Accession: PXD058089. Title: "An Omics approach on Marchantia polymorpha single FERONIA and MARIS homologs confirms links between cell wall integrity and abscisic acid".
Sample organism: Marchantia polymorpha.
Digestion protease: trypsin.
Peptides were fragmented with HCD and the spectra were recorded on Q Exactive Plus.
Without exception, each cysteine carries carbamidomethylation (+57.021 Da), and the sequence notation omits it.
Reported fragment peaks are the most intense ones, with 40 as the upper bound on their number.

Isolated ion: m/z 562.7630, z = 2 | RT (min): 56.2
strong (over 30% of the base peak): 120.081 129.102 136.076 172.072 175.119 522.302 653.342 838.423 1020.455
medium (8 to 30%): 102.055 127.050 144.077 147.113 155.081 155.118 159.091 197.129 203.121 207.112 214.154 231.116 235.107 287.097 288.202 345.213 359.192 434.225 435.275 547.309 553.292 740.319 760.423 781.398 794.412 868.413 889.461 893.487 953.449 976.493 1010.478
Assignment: NGDGQMSFLR
Probability: 99%
Modifications: none
Precursor error: +3.0 ppm
Share of listed intensity explained: 54%
Cleavages seen: 9 of 9
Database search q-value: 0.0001
Protein match: CCR4-NOT transcription complex subunit 1-like (AXG93_4421s1330, A0A176WFJ4)
Position in protein: 376-385
Organism: Marchantia polymorpha
Fragment matches: 120.081 imm F, 144.077 a2, 172.072 b2, 175.119 y1, 207.112 internal SF-CO, 235.107 internal SF, 287.097 b3, 288.202 y2, 435.275 y3, 522.302 y4, 653.342 y5, 781.398 y6, 838.423 y7, 953.449 y8, 1010.478 y9